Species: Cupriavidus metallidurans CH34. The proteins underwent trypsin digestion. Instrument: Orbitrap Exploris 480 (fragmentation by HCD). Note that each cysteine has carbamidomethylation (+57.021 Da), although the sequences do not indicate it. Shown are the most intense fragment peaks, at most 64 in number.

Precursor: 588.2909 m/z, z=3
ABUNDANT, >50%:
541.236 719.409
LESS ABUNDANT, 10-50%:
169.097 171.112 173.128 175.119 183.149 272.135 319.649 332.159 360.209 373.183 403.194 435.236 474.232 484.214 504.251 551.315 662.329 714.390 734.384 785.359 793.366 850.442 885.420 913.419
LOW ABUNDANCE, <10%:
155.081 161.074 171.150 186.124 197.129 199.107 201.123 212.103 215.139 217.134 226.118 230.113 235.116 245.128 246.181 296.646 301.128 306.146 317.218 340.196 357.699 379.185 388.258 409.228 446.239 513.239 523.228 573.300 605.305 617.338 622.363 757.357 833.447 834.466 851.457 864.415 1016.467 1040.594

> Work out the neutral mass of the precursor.
A neutral mass of 1761.851 Da follows from (m/z − 1.00728) × 3.

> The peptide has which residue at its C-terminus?
Lysine, i.e. K.

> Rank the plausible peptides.
1. RDPN(deam)GPFQMPAYAAVK, probability 0.98

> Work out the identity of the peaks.
y_2 +VK	246.181
y_3 +A	317.218
y_4 +A	388.258
y_5 +Y	551.315
y_6 +A	622.363
y_7 +P	719.409
y_7^2+	360.209
y_8 +M	850.442
b_2 +RD	272.135
b_4 +PN(deam)	484.214
b_5 +G	541.236
b_6^2+ +P	319.649
b_7 +F	785.359
b_8 +Q	913.419
b_5-H2O	523.228
a_5	513.239
a_8	885.420
int(AYA)	306.146
int(PAY)	332.159
int(PAYA)	403.194
int(PAYAA)	474.232
int(PAYAAV)	573.300

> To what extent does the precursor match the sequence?
Referenced to the computed m/z of 588.2909, the error is 0.0 ppm.